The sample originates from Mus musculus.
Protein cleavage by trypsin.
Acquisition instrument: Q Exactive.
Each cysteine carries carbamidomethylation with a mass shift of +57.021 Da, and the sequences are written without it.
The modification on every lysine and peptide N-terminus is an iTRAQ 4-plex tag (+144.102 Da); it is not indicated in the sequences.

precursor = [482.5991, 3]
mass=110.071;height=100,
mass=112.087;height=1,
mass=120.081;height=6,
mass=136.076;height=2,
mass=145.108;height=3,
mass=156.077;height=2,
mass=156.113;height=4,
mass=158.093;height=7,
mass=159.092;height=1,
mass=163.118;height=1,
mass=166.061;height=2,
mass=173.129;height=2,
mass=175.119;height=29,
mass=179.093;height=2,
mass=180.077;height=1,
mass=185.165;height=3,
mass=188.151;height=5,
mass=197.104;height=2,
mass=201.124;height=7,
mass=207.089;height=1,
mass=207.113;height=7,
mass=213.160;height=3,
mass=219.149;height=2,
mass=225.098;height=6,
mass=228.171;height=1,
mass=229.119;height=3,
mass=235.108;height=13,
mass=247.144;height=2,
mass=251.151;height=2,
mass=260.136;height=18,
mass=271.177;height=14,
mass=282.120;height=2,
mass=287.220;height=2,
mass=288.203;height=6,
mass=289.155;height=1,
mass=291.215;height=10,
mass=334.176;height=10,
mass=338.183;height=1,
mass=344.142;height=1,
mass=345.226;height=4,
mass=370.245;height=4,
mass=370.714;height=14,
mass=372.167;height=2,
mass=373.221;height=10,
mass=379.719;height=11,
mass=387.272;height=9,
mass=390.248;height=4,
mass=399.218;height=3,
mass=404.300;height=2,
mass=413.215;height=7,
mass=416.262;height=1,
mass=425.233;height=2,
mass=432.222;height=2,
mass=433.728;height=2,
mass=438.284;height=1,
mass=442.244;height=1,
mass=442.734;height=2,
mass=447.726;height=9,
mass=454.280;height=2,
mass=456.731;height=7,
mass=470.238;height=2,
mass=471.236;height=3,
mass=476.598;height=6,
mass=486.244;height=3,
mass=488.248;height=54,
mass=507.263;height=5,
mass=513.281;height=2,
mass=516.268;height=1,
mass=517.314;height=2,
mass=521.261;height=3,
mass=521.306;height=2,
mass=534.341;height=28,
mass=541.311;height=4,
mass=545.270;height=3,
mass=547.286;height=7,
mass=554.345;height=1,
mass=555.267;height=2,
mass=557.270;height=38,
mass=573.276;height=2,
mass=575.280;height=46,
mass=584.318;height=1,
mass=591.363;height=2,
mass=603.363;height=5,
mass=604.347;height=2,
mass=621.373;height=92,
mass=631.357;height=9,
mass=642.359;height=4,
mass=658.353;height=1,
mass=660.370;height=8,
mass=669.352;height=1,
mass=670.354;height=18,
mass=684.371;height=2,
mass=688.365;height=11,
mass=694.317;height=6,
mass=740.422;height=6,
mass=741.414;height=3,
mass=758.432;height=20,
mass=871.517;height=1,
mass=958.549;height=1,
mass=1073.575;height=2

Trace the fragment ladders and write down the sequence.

The 3+ precursor at m/z 482.5991 corresponds to a neutral mass of 1444.775 Da.

From the C-terminus, the y series, with water plus one proton (19.018) as its origin:
y1 175.119: +156.101 = R
y2 288.203: +113.084 = L/I
y3 387.272: +99.069 = V
y4 534.341: +147.069 = F
y5 621.373: +87.032 = S
y6 758.432: +137.059 = H
y7 871.517: +113.085 = L/I
y8 958.549: +87.032 = S
y9 1073.575: +115.026 = D
Subtracting the last y ion from MH+: 372.21 = a gap consistent with D + L/I, or E + V, or M + P, or N + N, after taking off the terminal +144.10

b series, reading in from the N-terminus, initial value a proton (1.007):
b1 260.136: +259.129 = D with the terminal +144.10
b2 373.221: +113.085 = L/I
b3 488.248: +115.027 = D
b4 575.280: +87.032 = S
b5 688.365: +113.085 = L/I

Peptide match DLDSLHSFVLR; calc. mass 1444.780 Da. Note that the steps do not separate L from I.

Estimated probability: 99%
Matched peaks: H immonium = 110.071; R-NH3 immonium = 112.087; F immonium = 120.081; cleaved tag = 145.108; y1-NH3 = 158.093; internal SL-CO = 173.129; y1 = 175.119; internal VL-CO = 185.165; internal HS-CO = 197.104; internal SL = 201.124; internal HS-H2O = 207.089; internal SF-CO = 207.113; internal VL = 213.160; internal FV-CO = 219.149; internal HS = 225.098; internal LD = 229.119; internal SF = 235.108; internal FV = 247.144; internal LH = 251.151; b1 = 260.136; y2-NH3 = 271.177; y2 = 288.203; internal SFV = 334.176; internal SLH = 338.183; a2 = 345.226; y3-NH3 = 370.245; y6-H2O^2+ = 370.714; internal HSF = 372.167; b2 = 373.221; y6^2+ = 379.719; y3 = 387.272; b6^2+ = 413.215; b7-H2O^2+ = 447.726; b7^2+ = 456.731; b3-H2O = 470.238; internal HSFV = 471.236; prec-H2O^3+ = 476.598; b3 = 488.248; y4-NH3 = 517.314; b8-H2O^2+ = 521.261; y4 = 534.341; a4 = 547.286; b4-H2O = 557.270; b4 = 575.280; y5-H2O = 603.363; y5-NH3 = 604.347; y5 = 621.373; a5 = 660.370; b5-H2O = 670.354; b5 = 688.365; y6-H2O = 740.422; y6 = 758.432; y7 = 871.517; y8 = 958.549; y9 = 1073.575